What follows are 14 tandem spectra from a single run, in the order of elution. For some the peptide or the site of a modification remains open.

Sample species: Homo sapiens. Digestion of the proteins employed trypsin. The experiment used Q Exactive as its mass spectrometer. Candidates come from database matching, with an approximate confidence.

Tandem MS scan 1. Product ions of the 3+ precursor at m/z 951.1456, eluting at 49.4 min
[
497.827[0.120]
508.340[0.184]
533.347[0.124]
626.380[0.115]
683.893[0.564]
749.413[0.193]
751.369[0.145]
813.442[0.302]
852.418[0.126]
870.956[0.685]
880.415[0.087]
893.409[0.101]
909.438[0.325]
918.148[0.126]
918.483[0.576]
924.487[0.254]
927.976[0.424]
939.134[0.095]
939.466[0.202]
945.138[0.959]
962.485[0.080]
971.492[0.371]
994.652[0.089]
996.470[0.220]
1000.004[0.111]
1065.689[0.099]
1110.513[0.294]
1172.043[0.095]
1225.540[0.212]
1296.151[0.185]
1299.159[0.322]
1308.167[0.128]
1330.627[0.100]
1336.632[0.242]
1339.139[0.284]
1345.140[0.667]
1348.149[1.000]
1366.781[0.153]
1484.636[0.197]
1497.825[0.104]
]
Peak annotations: 945.138 p-NH3(3+), 870.956 b11(2+), 918.483 p-H3PO4(3+) iso1, 683.893 b8(2+), 927.976 b12(2+), 971.492 b13(2+), 909.438 y5, 813.442 b10(2+), 1110.513 y7, 996.470 y6, 1225.540 y8, 1484.636 y10, 749.413 b9(2+), 508.340 y2, 1366.781 b8, 751.369 y3, 918.148 p-H3PO4(3+), 852.418 y4, 533.347 b5(2+), 497.827 b4(2+), 626.380 b7(2+), 1000.004 b14(2+), 1497.825 b9, 1065.689 b5, 1172.043 b16(2+), 994.652 b4, 962.485 b13-H2O(2+)
Candidate peptides:
1. [TMTpro]-K[TMTpro]TGVAGEDMQDNSGTY[Phospho]GK[TMTpro] with an M+1 precursor, probability 0.99
PTMs: a TMTpro tag on the N-terminus, a TMTpro tag on K1, phosphorylation on Y16 and a TMTpro tag on K18
Theoretical neutral mass: 2849.4088 Da
Matched intensity: 66%
Protein match: Protein kinase C delta type (PRKCD, Q05655)
Protein positions: 319-336
Order not fixed by the main ion series: K1-V4, G6-E7, G17-K18

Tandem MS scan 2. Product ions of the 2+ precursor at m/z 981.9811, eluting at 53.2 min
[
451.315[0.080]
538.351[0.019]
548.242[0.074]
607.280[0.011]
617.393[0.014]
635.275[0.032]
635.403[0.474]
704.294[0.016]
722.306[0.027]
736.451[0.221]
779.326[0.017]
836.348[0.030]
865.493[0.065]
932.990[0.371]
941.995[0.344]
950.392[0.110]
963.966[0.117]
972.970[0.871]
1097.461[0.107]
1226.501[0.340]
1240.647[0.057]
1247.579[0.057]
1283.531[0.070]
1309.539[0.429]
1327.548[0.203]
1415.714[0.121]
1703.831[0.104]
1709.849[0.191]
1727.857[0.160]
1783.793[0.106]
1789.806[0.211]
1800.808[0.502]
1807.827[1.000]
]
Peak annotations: 972.970 p-NH3(2+), 635.403 y3, 1309.539 b9-H2O, 1226.501 b8, 736.451 y4, 1327.548 b9, 950.392 b6, 1097.461 b7, 451.315 y1, 548.242 b1, 865.493 y5, 1240.647 y9, 635.275 b2, 836.348 b5, 722.306 b3, 538.351 y2, 779.326 b4, 704.294 b3-H2O, 617.393 y3-H2O, 607.280 a2
Candidate peptides:
1. [TMTpro]-Y[Phospho]SSGGNFETPSK[TMTpro] with an M+1 precursor, probability 0.99
PTMs: a TMTpro tag on the N-terminus, phosphorylation on Y1 and a TMTpro tag on K12
Theoretical neutral mass: 1960.9429 Da
Matched intensity: 49%
Protein match: Occludin (OCLN, Q16625)
Protein positions: 368-379
Order not fixed by the main ion series: none

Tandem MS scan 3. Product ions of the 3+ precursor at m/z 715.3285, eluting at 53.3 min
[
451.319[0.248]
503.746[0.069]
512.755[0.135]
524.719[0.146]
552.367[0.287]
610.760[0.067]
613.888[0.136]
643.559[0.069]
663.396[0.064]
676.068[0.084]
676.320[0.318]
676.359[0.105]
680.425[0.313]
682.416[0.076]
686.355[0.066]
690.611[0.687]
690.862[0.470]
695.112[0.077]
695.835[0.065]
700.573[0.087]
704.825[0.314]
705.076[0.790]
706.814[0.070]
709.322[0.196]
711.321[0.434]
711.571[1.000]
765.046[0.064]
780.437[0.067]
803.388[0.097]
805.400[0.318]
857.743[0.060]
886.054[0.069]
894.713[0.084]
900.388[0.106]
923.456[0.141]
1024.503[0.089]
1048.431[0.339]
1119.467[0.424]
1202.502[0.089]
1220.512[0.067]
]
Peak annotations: 1119.467 b8, 1048.431 b7, 805.400 b6, 680.425 y3, 552.367 y2, 451.319 y1, 709.322 p-NH3(3+), 923.456 y4, 512.755 y5(2+), 676.359 b5, 1202.502 b9-H2O, 1024.503 y5, 503.746 y5-H2O(2+), 1220.512 b9, 663.396 y3-NH3
Candidate peptides:
1. [TMTpro]-ADGGAEY[Phospho]ATY[Phospho]QTK[TMTpro] with an M+1 precursor, probability 0.99
PTMs: a TMTpro tag on the N-terminus, phosphorylation on Y7, phosphorylation on Y10 and a TMTpro tag on K13
Theoretical neutral mass: 2141.9569 Da
Matched intensity: 34%
Order not fixed by the main ion series: A1-A5

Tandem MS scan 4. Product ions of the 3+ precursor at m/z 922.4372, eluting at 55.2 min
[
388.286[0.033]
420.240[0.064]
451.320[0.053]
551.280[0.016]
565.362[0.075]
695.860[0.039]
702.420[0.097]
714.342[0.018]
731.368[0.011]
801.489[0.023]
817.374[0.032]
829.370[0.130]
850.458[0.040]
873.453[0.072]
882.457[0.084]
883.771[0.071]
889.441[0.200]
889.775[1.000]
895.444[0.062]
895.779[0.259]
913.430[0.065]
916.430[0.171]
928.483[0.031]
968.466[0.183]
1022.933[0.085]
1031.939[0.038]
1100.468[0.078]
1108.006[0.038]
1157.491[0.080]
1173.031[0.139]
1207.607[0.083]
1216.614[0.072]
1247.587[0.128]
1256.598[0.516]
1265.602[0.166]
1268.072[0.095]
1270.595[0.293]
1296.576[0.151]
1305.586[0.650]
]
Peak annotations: 889.775 p-H3PO4(3+) iso1, 889.441 p-H3PO4(3+), 968.466 y9(2+), 916.430 p-NH3(3+), 1173.031 y12(2+), 829.370 b4, 702.420 y3, 1022.933 b10-H2O(2+), 1157.491 b12(2+), 1100.468 b11(2+), 565.362 y2, 420.240 b1, 451.320 y1, 695.860 b6(2+), 1031.939 b10(2+), 817.374 b7(2+), 801.489 y4, 714.342 b3, 551.280 b2
Candidate peptides:
1. [TMTpro]-DMYDK[TMTpro]EY[Phospho]Y[Phospho]SVHNK[TMTpro] with an M+1 precursor, probability 0.95
PTMs: a TMTpro tag on the N-terminus, a TMTpro tag on K5, phosphorylation on Y7, phosphorylation on Y8 and a TMTpro tag on K13
Theoretical neutral mass: 2763.2838 Da
Matched intensity: 46%
Protein match: Hepatocyte growth factor receptor (MET, P08581)
Protein positions: 1228-1240
Order not fixed by the main ion series: K5-E6, Y8-S9

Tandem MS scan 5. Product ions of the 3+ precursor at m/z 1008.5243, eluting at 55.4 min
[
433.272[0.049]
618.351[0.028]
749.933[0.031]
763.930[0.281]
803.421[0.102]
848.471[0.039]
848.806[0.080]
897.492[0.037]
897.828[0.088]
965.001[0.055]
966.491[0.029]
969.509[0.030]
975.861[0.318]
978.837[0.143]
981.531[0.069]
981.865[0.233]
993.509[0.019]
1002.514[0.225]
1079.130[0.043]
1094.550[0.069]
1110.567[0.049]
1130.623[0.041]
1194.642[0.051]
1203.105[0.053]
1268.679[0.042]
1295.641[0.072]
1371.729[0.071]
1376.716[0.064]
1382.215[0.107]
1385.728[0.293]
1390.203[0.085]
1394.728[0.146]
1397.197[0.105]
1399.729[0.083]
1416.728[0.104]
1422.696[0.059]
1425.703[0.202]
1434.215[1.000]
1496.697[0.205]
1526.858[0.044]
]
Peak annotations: 763.930 b9(2+), 1002.514 p-NH3(3+), 1496.697 y9, 1295.641 y17(2+), 1094.550 b8, 965.001 y10(2+), 1203.105 y15(2+), 433.272 b1, 1110.567 y12(2+), 1526.858 b9, 1079.130 b12(2+), 966.491 b7, 618.351 b3
Candidate peptides:
1. [TMTpro]-QANGGAYQK[TMTpro]PTK[TMTpro]QEEFY[Phospho]A with an M+1 precursor, probability 0.90
PTMs: a TMTpro tag on the N-terminus, a TMTpro tag on K9, a TMTpro tag on K12 and phosphorylation on Y17
Theoretical neutral mass: 3021.5419 Da
Matched intensity: 25%
Protein match: Syndecan-1 (SDC1, P18827)
Protein positions: 293-310
Order not fixed by the main ion series: A2-N3, G4-A6, P10-K12, Q13-A18

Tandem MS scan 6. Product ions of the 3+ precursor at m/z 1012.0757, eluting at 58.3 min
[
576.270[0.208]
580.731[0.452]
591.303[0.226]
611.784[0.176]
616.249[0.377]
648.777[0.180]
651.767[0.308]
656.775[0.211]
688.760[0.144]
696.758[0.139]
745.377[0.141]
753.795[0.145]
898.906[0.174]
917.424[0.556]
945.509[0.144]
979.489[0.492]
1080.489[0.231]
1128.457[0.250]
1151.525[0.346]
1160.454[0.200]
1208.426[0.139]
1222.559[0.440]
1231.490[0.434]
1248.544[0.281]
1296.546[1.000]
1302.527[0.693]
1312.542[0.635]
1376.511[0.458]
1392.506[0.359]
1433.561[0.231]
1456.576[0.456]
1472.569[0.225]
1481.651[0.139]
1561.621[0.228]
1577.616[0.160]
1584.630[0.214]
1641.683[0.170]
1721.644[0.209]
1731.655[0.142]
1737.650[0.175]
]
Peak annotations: 1296.546 y11, 1302.527 b11, 917.424 b8, 1456.576 y12, 1231.490 b10, 1128.457 y9, 591.303 b4, 1584.630 y14, 1160.454 b9, 648.777 y11(2+), 1737.650 b15, 1577.616 b14, 1731.655 y15, 745.377 b6
Candidate peptides:
1. [TMTpro]-DGGGPGGDY[Phospho]AAM[Oxidation]GAC[Carbamidomethyl]PASEQGYEEMR with an M+1 precursor, probability 0.90
PTMs: a TMTpro tag on the N-terminus, phosphorylation on Y9, oxidation on M12 and carbamidomethylation on C15
Theoretical neutral mass: 3032.1948 Da
Matched intensity: 41%
Protein match: Receptor tyrosine-protein kinase erbB-3 (ERBB3, P21860)
Protein positions: 1268-1293
Order not fixed by the main ion series: D1-G4, P5-G6, G7-D8, G13-A14, P16-A17, S18-R26

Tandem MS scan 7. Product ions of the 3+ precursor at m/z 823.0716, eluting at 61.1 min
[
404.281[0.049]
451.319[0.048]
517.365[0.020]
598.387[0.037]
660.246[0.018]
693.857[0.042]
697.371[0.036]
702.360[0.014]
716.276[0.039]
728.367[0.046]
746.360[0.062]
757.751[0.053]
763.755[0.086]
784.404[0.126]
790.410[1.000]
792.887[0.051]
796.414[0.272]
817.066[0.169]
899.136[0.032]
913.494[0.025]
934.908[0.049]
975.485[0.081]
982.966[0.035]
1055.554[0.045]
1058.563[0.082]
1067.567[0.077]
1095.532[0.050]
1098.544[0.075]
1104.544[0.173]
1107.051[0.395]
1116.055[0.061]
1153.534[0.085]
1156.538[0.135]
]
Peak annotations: 817.066 p-NH3(3+), 975.485 b5, 746.360 y10(2+), 792.887 b11-H3PO4(2+), 934.908 b13(2+), 404.281 b1, 451.319 y1, 728.367 b10-H3PO4(2+), 693.857 b9(2+), 598.387 y2, 697.371 y10-H3PO4(2+), 982.966 y14-H3PO4(2+), 913.494 y5, 517.365 b2
Candidate peptides:
1. [TMTpro]-VIY[Phospho]SQPSARS[Phospho]EGEFK[TMTpro] with an M+1 precursor, probability 0.85
2. [TMTpro]-VIY[Phospho]SQPS[Phospho]ARSEGEFK[TMTpro] with an M+1 precursor, probability 0.10
The peaks do not settle the modification site.
PTMs: a TMTpro tag on the N-terminus, phosphorylation on Y3, phosphorylation on S10 and a TMTpro tag on K15
Theoretical neutral mass: 2465.1890 Da
Matched intensity: 21%
Protein match: Junctional adhesion molecule A (F11R, Q9Y624)
Protein positions: 278-292
Order not fixed by the main ion series: Y3-Q5, P6-R9, E11-E13

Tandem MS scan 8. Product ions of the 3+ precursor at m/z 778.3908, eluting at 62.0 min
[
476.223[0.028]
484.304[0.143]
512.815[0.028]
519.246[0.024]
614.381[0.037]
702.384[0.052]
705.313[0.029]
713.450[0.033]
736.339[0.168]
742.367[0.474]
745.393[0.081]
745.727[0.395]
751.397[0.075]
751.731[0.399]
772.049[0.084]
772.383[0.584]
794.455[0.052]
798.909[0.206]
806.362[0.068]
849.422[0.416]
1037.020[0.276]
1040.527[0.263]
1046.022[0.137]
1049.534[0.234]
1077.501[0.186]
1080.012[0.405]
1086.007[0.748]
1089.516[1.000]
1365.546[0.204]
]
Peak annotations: 772.383 p-NH3(3+), 742.367 b7(2+), 849.422 y6, 745.727 p-H3PO4(3+) iso1, 798.909 b8(2+), 1365.546 y10, 736.339 y5, 484.304 b3(2+), 772.049 p-H2O(3+), 745.393 p-H3PO4(3+), 512.815 b4(2+), 476.223 y3
Candidate peptides:
1. [TMTpro]-K[TMTpro]TEGTY[Phospho]DLPYWDR with an M+1 precursor, probability 0.75

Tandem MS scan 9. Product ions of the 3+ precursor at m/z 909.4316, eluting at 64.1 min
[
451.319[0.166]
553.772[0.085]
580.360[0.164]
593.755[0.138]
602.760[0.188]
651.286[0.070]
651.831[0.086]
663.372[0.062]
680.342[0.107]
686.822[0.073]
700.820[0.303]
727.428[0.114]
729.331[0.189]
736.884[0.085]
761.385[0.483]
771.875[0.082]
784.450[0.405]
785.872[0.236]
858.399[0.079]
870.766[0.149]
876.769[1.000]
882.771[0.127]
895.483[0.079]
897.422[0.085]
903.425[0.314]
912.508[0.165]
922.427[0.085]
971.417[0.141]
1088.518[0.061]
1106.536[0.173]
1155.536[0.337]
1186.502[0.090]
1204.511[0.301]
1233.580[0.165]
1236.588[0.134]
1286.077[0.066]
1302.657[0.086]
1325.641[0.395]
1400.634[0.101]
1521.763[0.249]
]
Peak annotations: 761.385 y10(2+), 784.450 y4, 1325.641 y8, 1155.536 y6, 903.425 p-NH3(3+), 700.820 b10(2+), 1204.511 b8, 1521.763 y10, 785.872 b12(2+), 729.331 b11(2+), 602.760 b8(2+), 1106.536 b8-H3PO4, 451.319 y1, 912.508 y5, 580.360 y2, 971.417 b14(2+), 593.755 b8-H2O(2+), 727.428 y3, 680.342 b11-H3PO4(2+), 1400.634 b10, 1186.502 b8-H2O, 651.831 b10-H3PO4(2+), 1302.657 b10-H3PO4, 553.772 b8-H3PO4(2+), 736.884 b12-H3PO4(2+), 922.427 b14-H3PO4(2+), 858.399 b13-H3PO4(2+), 895.483 y5-NH3, 651.286 b9(2+), 663.372 b3
Candidate peptides:
1. [TMTpro]-RSDSAS[Phospho]SEPVGIY[Phospho]QGFEK[TMTpro] with an M+1 precursor, probability 0.55
2. [TMTpro]-RSDS[Phospho]ASSEPVGIY[Phospho]QGFEK[TMTpro] with an M+1 precursor, probability 0.30
3. [TMTpro]-RSDSASS[Phospho]EPVGIY[Phospho]QGFEK[TMTpro] with an M+1 precursor, probability 0.10
The peaks do not settle the modification site.
Protein match: Protein kinase C delta type (PRKCD, Q05655)
Protein positions: 301-318

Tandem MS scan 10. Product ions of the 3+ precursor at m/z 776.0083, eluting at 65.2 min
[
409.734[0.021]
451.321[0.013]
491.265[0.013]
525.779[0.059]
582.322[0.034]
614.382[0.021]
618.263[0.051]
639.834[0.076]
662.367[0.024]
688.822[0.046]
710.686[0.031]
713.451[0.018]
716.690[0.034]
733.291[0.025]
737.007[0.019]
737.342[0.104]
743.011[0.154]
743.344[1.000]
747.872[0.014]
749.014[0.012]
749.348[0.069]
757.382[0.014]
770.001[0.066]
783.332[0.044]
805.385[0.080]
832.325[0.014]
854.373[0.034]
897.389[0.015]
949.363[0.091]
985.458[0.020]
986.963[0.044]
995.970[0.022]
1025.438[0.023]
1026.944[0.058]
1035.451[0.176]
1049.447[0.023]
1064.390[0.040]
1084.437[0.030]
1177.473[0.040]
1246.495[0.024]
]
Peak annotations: 743.344 p-H3PO4(3+) iso1, 743.011 p-H3PO4(3+), 949.363 y7, 805.385 b11-H3PO4(2+), 639.834 b8-H3PO4(2+), 770.001 p-NH3(3+), 525.779 b6-H3PO4(2+), 618.263 y4, 688.822 b8(2+), 783.332 y12-H3PO4(2+), 1064.390 y8, 1177.473 y9, 854.373 b11(2+), 582.322 b7-H3PO4(2+), 733.291 y5, 1246.495 y10-H3PO4, 662.367 b3, 409.734 b4(2+), 897.389 y14-H3PO4(2+), 747.872 b10-H3PO4(2+), 832.325 y12(2+), 491.265 b5(2+)
Candidate peptides:
1. [TMTpro]-ELDRYS[Phospho]LDSEDLY[Phospho]SR with an M+1 precursor, probability 0.98
PTMs: a TMTpro tag on the N-terminus, phosphorylation on S6 and phosphorylation on Y13
Theoretical neutral mass: 2323.9935 Da
Matched intensity: 73%
Protein match: SH3 and multiple ankyrin repeat domains protein 2 (SHANK2, Q9UPX8)
Protein positions: 955-969
Order not fixed by the main ion series: E1-D3, S9-E10, L12-R15

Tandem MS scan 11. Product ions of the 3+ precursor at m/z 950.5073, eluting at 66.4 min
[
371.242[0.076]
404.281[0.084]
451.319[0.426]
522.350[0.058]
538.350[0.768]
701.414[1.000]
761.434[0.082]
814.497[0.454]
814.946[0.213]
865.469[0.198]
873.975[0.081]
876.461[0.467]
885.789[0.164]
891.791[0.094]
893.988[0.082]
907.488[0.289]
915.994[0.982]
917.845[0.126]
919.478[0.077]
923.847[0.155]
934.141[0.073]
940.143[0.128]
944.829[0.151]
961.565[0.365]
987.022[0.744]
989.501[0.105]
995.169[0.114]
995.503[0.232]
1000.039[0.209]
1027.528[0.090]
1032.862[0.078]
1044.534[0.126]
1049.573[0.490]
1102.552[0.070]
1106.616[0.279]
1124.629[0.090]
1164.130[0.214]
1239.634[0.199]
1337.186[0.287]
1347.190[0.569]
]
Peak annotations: 987.022 y15(2+), 876.461 b5, 1239.634 b17(2+), 865.469 y13-NH3(2+), 1044.534 y16(2+), 404.281 b1, 761.434 b4, 873.975 y13(2+), 371.242 y3, 1102.552 b7
Candidate peptides:
1. [TMTpro]-VIEDDPEAVY[Phospho]TTTGGK[TMTpro]IPVR with an M+1 precursor, probability 0.70

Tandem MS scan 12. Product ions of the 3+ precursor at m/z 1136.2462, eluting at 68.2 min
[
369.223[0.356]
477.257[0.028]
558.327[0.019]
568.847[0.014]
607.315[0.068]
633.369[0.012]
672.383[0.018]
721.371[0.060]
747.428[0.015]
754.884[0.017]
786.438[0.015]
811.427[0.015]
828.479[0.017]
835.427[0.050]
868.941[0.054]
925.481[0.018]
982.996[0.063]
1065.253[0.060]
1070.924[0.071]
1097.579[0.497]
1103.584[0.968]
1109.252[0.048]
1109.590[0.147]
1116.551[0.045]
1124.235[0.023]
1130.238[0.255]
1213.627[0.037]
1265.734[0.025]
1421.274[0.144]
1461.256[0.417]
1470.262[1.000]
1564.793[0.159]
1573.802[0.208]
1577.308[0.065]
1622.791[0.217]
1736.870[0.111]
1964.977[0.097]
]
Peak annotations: 1470.262 b18-H3PO4(2+), 369.223 y3, 1130.238 p-NH3(3+), 1736.870 b9, 1964.977 b11, 607.315 y8(2+), 982.996 b11(2+), 721.371 y10(2+), 868.941 b9(2+), 835.427 y12(2+), 1213.627 y8, 477.257 b2, 1265.734 b6, 558.327 y8-H3PO4(2+), 672.383 y10-H3PO4(2+), 925.481 b10(2+), 754.884 b7(2+), 786.438 y12-H3PO4(2+), 811.427 b8(2+), 568.847 b5(2+), 633.369 b6(2+)
Candidate peptides:
1. [TMTpro]-GDK[TMTpro]QVEY[Phospho]LDLDLDSGK[TMTpro]ST[Phospho]PPR with an M+1 precursor, probability 0.90
PTMs: a TMTpro tag on the N-terminus, a TMTpro tag on K3, phosphorylation on Y7, a TMTpro tag on K16 and phosphorylation on T18
Theoretical neutral mass: 3404.7088 Da
Matched intensity: 43%
Protein match: GRB2-associated-binding protein 1 (GAB1, Q13480)
Protein positions: 621-641
Order not fixed by the main ion series: G1-D2, K3-V5, L12-D13, S14-T18, P19-R21

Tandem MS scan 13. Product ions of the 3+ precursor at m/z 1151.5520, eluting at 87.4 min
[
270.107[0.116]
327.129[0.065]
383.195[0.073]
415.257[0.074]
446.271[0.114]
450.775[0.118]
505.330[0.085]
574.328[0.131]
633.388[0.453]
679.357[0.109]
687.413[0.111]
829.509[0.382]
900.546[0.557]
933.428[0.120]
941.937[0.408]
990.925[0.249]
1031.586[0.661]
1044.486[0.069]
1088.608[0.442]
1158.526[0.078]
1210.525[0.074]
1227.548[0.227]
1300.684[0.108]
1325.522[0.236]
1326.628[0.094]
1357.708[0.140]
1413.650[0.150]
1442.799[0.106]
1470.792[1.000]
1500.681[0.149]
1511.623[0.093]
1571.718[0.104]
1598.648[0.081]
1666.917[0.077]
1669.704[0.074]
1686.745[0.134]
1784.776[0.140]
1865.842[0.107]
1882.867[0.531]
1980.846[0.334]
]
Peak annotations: 1470.792 b12, 1031.586 b7, 900.546 b6, 1882.867 y17-H3PO4, 633.388 b3, 1088.608 b8, 941.937 y17-H3PO4(2+), 829.509 b5, 1980.846 y17, 990.925 y17(2+), 1325.522 y10, 1227.548 y10-H3PO4, 1413.650 y12-H3PO4, 1500.681 y13-H3PO4, 1357.708 b11, 1686.745 y15-H3PO4, 574.328 y5, 270.107 internal-GPD, 446.271 y4, 687.413 y6, 1300.684 b10, 1442.799 a12, 1571.718 y14-H3PO4, 1326.628 y11-H3PO4, 1511.623 y12, 505.330 b2, 1598.648 y13, 1158.526 y9, 1666.917 b14, 1210.525 y22(2+), 1669.704 y14, 383.195 internal-PDGL, 1044.486 y8, 327.129 internal-GPDG
Candidate peptides:
1. [TMTpro]-TVQPVAMGPDGLPVDASSVS[Phospho]NNY[Phospho]IQTLGR with an M+2 precursor, probability 0.99
PTMs: a TMTpro tag on the N-terminus, phosphorylation on S20 and phosphorylation on Y23
Theoretical neutral mass: 3449.6264 Da
Matched intensity: 92%
Protein match: Catenin delta-1 (CTNND1, O60716)
Protein positions: 152-180
Order not fixed by the main ion series: T1-V2, P4-V5, P9-D10, P13-V14, S18-V19, N22-Y23, T26-R29

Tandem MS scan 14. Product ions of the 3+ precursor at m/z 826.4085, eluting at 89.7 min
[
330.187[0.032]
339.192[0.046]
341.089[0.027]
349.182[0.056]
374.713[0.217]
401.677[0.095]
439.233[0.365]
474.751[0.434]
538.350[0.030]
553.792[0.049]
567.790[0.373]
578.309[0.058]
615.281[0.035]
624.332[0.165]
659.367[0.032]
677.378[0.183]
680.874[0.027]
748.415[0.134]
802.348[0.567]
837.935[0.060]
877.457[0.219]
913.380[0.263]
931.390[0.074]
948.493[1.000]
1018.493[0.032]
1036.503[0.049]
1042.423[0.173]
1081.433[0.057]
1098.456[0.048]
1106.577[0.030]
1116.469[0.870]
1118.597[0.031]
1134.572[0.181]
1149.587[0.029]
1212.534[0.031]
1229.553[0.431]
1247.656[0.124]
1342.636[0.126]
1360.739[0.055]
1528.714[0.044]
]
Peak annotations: none made
Candidate peptides: none found